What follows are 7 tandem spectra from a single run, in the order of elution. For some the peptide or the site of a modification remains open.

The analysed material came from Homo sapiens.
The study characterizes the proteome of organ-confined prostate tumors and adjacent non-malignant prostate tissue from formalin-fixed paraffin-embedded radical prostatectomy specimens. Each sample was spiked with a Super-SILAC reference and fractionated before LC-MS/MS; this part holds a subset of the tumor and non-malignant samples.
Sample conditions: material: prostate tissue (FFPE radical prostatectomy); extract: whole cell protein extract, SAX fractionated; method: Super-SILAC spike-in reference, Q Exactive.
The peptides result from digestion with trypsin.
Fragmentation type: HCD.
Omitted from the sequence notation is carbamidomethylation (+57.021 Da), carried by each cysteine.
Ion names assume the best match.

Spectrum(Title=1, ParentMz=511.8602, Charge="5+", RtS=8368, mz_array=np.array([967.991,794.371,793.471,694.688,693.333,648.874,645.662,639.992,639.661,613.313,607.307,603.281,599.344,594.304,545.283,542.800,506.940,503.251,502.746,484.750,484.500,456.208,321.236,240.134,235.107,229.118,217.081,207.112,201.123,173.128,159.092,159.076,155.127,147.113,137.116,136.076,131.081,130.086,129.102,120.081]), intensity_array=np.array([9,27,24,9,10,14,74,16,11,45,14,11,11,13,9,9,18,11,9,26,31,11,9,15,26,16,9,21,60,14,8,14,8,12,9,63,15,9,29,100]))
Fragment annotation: 147.11 = y1 +K, 506.94 = y13+++, 545.28 = y14+++ +D, 594.30 = y15+++ +F, 613.31 = y16+++ +G, 967.99 = y17++ +P, 645.66 = y17+++, 694.69 = y18+++ +F, 159.08 = b2 +GT, 129.10 = y1-H2O, 130.09 = y1-NH3, 240.13 = b3-H2O, 456.21 = b5-H2O, 603.28 = b6-H2O, 131.08 = a2, 173.13 = int(TV-CO), 201.12 = int(TV), 217.08 = int(TD), 120.08 = Imm-F
Best hit: GTVTDFPGFDERADAETLRKAMK
Confidence: 0.90
Elemental formula: C110H175N31O37S
Theoretical neutral mass: 2554.2486 Da
Backbone bonds with an ion: 8 of 22
Taxon: Homo sapiens

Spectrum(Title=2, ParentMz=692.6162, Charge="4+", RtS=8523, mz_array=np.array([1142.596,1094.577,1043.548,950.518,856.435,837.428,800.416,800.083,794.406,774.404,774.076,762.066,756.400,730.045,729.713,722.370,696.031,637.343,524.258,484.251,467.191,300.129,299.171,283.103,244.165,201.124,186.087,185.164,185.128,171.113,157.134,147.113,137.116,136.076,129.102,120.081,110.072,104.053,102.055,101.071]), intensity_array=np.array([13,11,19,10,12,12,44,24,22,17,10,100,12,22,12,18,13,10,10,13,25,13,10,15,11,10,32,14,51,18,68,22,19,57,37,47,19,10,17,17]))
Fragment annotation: 147.11 = y1 +K, 524.26 = y9++, 950.52 = y17++, 1043.55 = y19++ +N(+0.98)A, 696.03 = y19+++, 729.71 = y20+++ +T, 1142.60 = y21++ +P, 762.07 = y21+++, 800.08 = y22+++ +N, 185.13 = b2 +AL, 484.25 = b5 +GQN, 129.10 = y1-H2O, 157.13 = a2, 299.17 = int(LGQ), 300.13 = int(GQN), 101.07 = Imm-Q, 102.06 = Imm-E, 104.05 = Imm-M, 730.05 = y20+++ iso1, 800.42 = y22+++ iso1
Best hit: ALGQNPTN(+0.98)AEVLKVLGNPKSDEMNVK
Confidence: 0.75
Close rivals: ALGQNPTNAEVLKVLGN(+0.98)PKSDEMNVK, 0.10; other, 0.15
Localization is not certain.
Taxon: Homo sapiens

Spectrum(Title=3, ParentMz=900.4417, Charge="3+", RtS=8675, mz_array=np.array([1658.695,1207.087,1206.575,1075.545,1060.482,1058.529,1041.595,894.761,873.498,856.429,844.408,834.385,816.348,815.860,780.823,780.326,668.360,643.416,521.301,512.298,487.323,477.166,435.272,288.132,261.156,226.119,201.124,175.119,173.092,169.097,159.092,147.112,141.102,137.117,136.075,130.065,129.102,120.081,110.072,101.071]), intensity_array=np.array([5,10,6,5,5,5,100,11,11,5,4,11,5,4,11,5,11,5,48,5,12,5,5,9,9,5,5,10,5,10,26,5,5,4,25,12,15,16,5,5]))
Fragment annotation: 147.11 = y1 +K, 261.16 = y2 +N, 487.32 = y4 +LI, 643.42 = y6 +GV, 873.50 = y8 +TE, 1041.60 = y10 +PA, 521.30 = y10++, 1206.58 = y21++, 288.13 = b2 +WT, 780.33 = b12++, 1658.70 = b13 +V, 129.10 = y1-H2O, 512.30 = y10-H2O++, 894.76 = prec-NH3+++, 141.10 = int(PA-CO), 169.10 = int(PA), 173.09 = int(AT), 120.08 = Imm-F, 136.08 = Imm-Y, 159.09 = Imm-W, 1207.09 = y21++ iso1
Best hit: WTCTEFYEKENAVPATEGVLINK
Confidence: 0.90
Elemental formula: C121H183N29O39S
Theoretical neutral mass: 2698.2949 Da
Backbone bonds with an ion: 8 of 22
Taxon: Homo sapiens

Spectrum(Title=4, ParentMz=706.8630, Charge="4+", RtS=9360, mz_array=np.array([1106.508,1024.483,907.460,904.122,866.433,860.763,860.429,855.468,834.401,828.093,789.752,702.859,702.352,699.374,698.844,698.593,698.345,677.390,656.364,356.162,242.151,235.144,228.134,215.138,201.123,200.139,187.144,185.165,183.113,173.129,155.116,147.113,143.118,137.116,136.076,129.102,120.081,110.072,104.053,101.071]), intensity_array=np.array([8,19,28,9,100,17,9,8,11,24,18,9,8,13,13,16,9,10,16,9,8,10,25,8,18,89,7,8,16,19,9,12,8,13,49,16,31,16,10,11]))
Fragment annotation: 147.11 = y1 +K, 677.39 = y7, 656.36 = y17+++, 789.75 = y21+++, 828.09 = y22+++ +D, 866.43 = y23+++ +D, 904.12 = y24+++ +L, 228.13 = b2 +NL, 129.10 = y1-H2O, 201.12 = y2-NH3, 200.14 = a2, 702.35 = prec-H2O++++, 187.14 = int(TI-CO), 215.14 = int(TI), 120.08 = Imm-F
Best hit: NLDDGIDDERLRKEFSPFGTITSAK
Confidence: 0.90
Elemental formula: C122H194N34O43
Theoretical neutral mass: 2823.4039 Da
Backbone bonds with an ion: 7 of 24
Taxon: Homo sapiens

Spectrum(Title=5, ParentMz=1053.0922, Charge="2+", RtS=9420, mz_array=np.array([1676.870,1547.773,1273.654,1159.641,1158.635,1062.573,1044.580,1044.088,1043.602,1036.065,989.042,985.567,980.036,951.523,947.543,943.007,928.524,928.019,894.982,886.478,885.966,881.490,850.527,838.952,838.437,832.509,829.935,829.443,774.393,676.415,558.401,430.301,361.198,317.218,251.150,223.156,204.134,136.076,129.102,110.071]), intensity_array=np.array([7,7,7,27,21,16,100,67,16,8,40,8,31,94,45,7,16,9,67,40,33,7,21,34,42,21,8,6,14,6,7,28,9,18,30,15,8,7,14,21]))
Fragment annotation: 204.13 = y2 +GK, 317.22 = y3 +L, 430.30 = y4 +L, 558.40 = y5 +K, 1043.60 = y9, 1158.64 = y10 +D, 1273.65 = y11 +N(+0.98), 928.02 = y16++, 251.15 = b2 +HL, 676.42 = b6, 832.51 = b7 +R, 947.54 = b8 +N(+0.98), 1062.57 = b9 +D, 1547.77 = b13, 774.39 = b13++, 838.44 = b14++ +K, 894.98 = b15++ +L, 951.52 = b16++ +L, 980.04 = b17++ +G, 129.10 = y1-H2O, 361.20 = b3-H2O, 829.44 = b14-H2O++, 829.94 = b14-NH3++, 885.97 = b15-H2O++, 886.48 = b15-NH3++, 943.01 = b16-NH3++, 223.16 = a2, 1044.09 = prec-H2O++, 1044.58 = prec-NH3++, 110.07 = Imm-H, 928.52 = y16++ iso1, 1159.64 = y10 iso1
Best hit: HLQLAIRN(+0.98)DEELNKLLGK
Confidence: 0.99
Elemental formula: C92H157N27O29
Theoretical neutral mass: 2104.1641 Da
Backbone bonds with an ion: 10 of 17

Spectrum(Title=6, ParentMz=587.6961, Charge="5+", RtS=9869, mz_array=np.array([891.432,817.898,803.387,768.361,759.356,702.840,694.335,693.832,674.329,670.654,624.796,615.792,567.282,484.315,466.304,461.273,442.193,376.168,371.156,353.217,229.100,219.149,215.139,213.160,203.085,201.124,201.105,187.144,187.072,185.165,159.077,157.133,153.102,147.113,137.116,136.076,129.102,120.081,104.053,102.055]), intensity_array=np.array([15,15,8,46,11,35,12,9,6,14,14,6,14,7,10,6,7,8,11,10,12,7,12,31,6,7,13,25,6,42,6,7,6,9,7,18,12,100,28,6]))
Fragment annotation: 147.11 = y1 +K, 461.27 = y4 +NSL, 567.28 = y9++, 624.80 = y10++ +N(+0.98), 674.33 = y11++ +V, 702.84 = y12++ +G, 768.36 = y13++ +M, 817.90 = y14++ +V, 891.43 = y15++ +F, 670.65 = y17+++ +PM, 694.34 = y18+++ +A, 213.16 = b2 +VI, 484.32 = b5 +ISA, 129.10 = y1-H2O, 615.79 = y10-H2O++, 693.83 = y12-H2O++, 759.36 = y13-H2O++, 466.30 = b5-H2O, 185.17 = a2, 159.08 = int(SA), 187.07 = int(AD), 201.11 = int(PM-CO), 201.12 = int(IS), 229.10 = int(PM), 371.16 = int(PSAD), 376.17 = int(PMF), 442.19 = int(PSADA), 102.06 = Imm-E, 104.05 = Imm-M, 120.08 = Imm-F, 136.08 = Imm-Y
Best hit: VIISAPSADAPMFVMGVN(+0.98)HEKYDNSLK
Confidence: 0.98
Elemental formula: C130H204N32O41S2
Theoretical neutral mass: 2933.4303 Da
Backbone bonds with an ion: 13 of 26
Taxon: Homo sapiens

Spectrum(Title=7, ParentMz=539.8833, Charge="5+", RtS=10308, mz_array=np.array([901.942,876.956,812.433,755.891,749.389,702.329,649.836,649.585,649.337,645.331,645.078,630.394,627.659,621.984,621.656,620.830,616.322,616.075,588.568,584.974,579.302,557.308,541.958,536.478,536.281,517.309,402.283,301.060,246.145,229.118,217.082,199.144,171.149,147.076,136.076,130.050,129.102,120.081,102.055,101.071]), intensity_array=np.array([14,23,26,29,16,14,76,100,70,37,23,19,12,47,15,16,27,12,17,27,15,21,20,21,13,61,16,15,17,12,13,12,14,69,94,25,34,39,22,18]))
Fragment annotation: 402.28 = y3 +KVR, 517.31 = y4 +D, 630.39 = y5 +I, 755.89 = y12++, 812.43 = y13++ +L, 541.96 = y13+++, 876.96 = y14++ +E, 584.97 = y14+++, 627.66 = y15+++ +Q, 217.08 = b2 +TN(+0.98), 702.33 = b6, 536.28 = prec-H2O^5, 536.48 = prec-NH3^5, 101.07 = Imm-Q, 102.06 = Imm-E, 120.08 = Imm-F, 136.08 = Imm-Y
Best hit: TN(+0.98)EKVELQELNDRFANYIDKVR
Confidence: 0.90
Elemental formula: C117H187N33O40
Theoretical neutral mass: 2694.3613 Da
Backbone bonds with an ion: 9 of 21
Taxon: Homo sapiens